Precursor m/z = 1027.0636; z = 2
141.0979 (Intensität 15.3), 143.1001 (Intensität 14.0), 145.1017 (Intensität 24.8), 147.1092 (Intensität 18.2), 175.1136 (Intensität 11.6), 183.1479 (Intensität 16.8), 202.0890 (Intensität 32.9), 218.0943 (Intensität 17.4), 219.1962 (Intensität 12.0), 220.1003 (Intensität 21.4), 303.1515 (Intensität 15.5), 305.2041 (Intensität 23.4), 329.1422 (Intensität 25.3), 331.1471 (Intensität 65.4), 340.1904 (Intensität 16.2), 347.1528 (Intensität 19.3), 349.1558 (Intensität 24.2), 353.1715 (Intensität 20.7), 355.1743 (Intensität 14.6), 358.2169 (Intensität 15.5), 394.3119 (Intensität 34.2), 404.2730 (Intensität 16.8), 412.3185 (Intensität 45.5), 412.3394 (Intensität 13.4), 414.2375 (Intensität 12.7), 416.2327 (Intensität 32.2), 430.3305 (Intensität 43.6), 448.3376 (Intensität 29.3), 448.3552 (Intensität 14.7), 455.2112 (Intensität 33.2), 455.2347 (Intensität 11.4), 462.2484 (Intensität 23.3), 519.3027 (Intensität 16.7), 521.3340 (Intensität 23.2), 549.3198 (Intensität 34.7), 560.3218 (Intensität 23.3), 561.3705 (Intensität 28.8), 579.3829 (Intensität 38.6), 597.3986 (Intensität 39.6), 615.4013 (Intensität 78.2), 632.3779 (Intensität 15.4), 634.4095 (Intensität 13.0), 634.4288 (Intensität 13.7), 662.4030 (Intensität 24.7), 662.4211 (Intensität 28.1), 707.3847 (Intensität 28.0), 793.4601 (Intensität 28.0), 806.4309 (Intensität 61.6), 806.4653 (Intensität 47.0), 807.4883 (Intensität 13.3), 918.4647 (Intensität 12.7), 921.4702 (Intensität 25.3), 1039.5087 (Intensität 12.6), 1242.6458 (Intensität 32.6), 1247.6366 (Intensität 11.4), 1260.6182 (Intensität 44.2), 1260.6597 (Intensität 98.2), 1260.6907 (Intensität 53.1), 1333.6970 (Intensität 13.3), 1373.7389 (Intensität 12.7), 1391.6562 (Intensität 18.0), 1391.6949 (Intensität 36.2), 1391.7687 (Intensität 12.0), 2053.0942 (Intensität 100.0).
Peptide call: (+304.21)-PFLMPIEDVFSIQGR
Conf.: moderate, 75%
Observed mass: 2052.113 Da
Peak labels:
mz,ion
455.2112,int PIED
521.3340,a_2
560.3218,y_5
634.4288,a_3
662.4211,b_3
707.3847,y_6
793.4601,b_4
806.4653,y_7
921.4702,y_8
1242.6458,y_11-H2O
1260.6597,y_11
1391.6949,y_12

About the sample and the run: organism=Arachis hypogaea. The peptides come from proteins digested with trypsin. Acquisition was done on TripleTOF 5600.